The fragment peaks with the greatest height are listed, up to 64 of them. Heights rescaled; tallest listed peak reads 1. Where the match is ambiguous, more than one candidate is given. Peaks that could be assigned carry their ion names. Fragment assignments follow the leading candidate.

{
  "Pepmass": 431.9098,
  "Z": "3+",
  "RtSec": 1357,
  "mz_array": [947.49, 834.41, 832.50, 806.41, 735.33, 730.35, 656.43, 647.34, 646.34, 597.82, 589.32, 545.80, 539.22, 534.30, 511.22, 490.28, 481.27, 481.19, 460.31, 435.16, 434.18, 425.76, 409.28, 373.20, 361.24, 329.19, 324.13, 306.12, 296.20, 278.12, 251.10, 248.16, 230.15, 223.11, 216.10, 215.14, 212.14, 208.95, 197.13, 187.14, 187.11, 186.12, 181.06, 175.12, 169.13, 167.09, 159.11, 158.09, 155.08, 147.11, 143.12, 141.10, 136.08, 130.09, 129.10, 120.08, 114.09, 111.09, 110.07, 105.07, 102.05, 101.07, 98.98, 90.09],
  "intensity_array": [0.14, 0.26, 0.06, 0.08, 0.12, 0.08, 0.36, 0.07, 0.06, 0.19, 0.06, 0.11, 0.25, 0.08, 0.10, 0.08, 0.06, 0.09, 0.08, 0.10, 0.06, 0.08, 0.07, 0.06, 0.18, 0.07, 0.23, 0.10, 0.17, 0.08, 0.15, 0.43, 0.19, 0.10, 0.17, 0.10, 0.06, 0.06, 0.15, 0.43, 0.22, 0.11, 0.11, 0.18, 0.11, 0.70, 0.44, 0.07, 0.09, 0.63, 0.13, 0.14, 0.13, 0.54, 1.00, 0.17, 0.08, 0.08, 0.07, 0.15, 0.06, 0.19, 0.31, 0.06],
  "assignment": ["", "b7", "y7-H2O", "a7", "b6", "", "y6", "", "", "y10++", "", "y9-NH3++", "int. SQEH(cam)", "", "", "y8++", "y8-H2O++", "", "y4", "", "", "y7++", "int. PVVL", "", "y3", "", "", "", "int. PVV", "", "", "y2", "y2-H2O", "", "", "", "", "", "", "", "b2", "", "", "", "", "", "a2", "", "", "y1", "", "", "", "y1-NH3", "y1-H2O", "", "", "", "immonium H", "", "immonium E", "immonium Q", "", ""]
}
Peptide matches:
1) VSQEH(cam)PVVLTK, probability 0.90
Mods: carbamidomethylation on H5; Share of listed intensity explained: 53%; Bond coverage: 10 of 10; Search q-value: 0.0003; Measured neutral mass: 1292.708 Da; Order taken from the database: none

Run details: The protease here was trypsin. For these spectra the fragmentation method was HCD.